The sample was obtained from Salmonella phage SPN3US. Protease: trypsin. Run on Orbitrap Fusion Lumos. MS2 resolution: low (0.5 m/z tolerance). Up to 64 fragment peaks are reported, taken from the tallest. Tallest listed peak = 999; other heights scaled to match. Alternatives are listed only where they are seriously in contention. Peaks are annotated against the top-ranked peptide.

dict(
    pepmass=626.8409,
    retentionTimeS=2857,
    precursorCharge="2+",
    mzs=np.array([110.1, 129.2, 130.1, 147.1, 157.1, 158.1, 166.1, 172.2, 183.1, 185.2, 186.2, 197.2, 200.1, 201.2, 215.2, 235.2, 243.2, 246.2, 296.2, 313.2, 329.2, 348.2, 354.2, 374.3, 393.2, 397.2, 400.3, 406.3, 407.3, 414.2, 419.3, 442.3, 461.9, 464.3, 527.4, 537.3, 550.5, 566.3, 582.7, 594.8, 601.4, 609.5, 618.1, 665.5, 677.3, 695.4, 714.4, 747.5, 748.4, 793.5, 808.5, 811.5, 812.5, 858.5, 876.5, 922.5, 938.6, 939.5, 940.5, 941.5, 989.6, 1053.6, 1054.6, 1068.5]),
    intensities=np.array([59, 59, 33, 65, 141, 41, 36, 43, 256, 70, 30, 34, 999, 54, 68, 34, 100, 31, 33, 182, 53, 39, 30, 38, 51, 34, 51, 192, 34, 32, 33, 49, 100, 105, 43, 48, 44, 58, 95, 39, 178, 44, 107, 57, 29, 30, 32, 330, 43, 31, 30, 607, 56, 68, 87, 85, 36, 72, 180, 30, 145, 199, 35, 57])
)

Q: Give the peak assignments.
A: 147.1 -> y1+ +K | 246.2 -> y2+ +V | 393.2 -> y3+ +M(ox) | 464.3 -> y4+ +A | 601.4 -> y5+ +H | 714.4 -> y6+ +L | 811.5 -> y7+ +P | 406.3 -> y7++ | 940.5 -> y8+ +E | 1053.6 -> y9+ +I | 527.4 -> y9++ | 200.1 -> b2+ +AQ | 313.2 -> b3+ +I | 442.3 -> b4+ +E | 129.2 -> y1-H2O+ | 922.5 -> y8-H2O+ | 461.9 -> y8-H2O++ | 183.1 -> b2-NH3+ | 296.2 -> b3-NH3+ | 989.6 -> b9-H2O+ | 172.2 -> a2+ | 414.2 -> a4+ | 618.1 -> parent-H2O++ | 110.1 -> imm(H) | 812.5 -> y7+ M+1 | 941.5 -> y8+ M+1 | 1054.6 -> y9+ M+1

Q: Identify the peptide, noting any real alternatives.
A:
1) AQIEPLHAM(ox)VK (0.99)

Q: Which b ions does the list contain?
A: b2, b3 and b4.

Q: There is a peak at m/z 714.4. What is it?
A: The peak at m/z 714.4 is the ion y6+, which here means the last 6 residues (LHAMVK), charge 1+.

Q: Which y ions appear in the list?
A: y1, y2, y3, y4, y5, y6, y7, y8 and y9.

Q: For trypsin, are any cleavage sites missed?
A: None.